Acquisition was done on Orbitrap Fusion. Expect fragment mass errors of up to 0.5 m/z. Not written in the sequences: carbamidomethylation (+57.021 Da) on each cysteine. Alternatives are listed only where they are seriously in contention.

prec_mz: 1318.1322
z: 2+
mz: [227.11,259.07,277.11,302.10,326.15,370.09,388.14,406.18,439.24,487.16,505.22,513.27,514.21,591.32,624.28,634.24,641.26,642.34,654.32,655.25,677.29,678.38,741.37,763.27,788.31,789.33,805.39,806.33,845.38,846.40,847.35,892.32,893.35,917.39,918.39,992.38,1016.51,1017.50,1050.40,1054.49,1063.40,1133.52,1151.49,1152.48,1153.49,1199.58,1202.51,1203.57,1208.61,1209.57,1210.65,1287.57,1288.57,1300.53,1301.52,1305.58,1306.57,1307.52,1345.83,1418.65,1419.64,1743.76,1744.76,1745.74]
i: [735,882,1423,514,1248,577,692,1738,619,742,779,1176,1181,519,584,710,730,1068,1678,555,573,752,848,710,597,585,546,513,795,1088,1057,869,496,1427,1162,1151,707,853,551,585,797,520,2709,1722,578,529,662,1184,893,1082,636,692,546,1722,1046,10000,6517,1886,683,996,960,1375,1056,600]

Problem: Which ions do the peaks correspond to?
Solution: 654.32 y6, 741.37 y7, 1054.49 y10, 1151.49 y11, 1208.61 y12, 1305.58 y13, 1418.65 y14, 1743.76 y17, 277.11 b2, 406.18 b3, 505.22 b4, 634.24 b5, 763.27 b6, 892.32 b7, 1133.52 y11-18, 1287.57 y13-18, 992.38 y19-18^2, 259.07 b2-18, 388.14 b3-18, 487.16 b4-18, 1199.58 b10-18, 655.25 y6 isotope, 893.35 b7 isotope, 1152.48 y11 isotope, 1306.57 y13 isotope, 1419.64 y14 isotope, 1744.76 y17 isotope

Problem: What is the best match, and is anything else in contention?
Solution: FEEVEEEPEVIPGPPSESPGMLTK[+8.0142] 99%

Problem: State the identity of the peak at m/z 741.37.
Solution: The annotation at m/z 741.37 is y7, which stands for the last 7 residues (SPGMLTK), charge 1+.

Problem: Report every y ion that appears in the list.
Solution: y6, y7, y10, y11, y12, y13, y14 and y17.

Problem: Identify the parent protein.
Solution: U4/U6 small nuclear ribonucleoprotein Prp3 (PRPF3, O43395), residues 116 to 139.

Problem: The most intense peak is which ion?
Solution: Assignment for m/z 1305.58: y13, i.e. the last 13 residues (PGPPSESPGMLTK), charge 1+.